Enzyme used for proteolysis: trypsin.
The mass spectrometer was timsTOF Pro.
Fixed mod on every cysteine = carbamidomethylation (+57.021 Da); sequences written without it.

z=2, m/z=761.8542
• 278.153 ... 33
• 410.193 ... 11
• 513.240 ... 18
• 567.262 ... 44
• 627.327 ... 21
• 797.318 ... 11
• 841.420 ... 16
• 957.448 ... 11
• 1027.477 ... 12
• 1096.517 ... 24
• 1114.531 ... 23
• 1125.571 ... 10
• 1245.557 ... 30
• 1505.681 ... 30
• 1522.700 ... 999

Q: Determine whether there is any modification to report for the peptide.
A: Nope.

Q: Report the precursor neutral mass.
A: 1521.694 Da, the result of (m/z minus 1.00728) times 2.

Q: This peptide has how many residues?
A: The peptide is 14 residues long.

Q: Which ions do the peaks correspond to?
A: y2 +MK (278.153) | y5 +ASM (567.262) | y7 +DD (797.318) | b6 (627.327) | b8 +VD (841.420) | b10 +DA (1027.477) | b11 +S (1114.531) | b12 +M (1245.557) | b11-H2O (1096.517) | p (1522.700)

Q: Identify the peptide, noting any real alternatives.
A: NRGDIAVDDASMMK [99%]

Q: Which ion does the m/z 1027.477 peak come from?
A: For m/z 1027.477, the assignment is b10: the first 10 residues (NRGDIAVDDA), charge 1+.

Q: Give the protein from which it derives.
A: NADH-quinone oxidoreductase subunit K (nuoK, B8GWU1), residues 87 to 100.

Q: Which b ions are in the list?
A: b6, b8, b10, b11 and b12.

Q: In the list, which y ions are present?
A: y2, y5 and y7.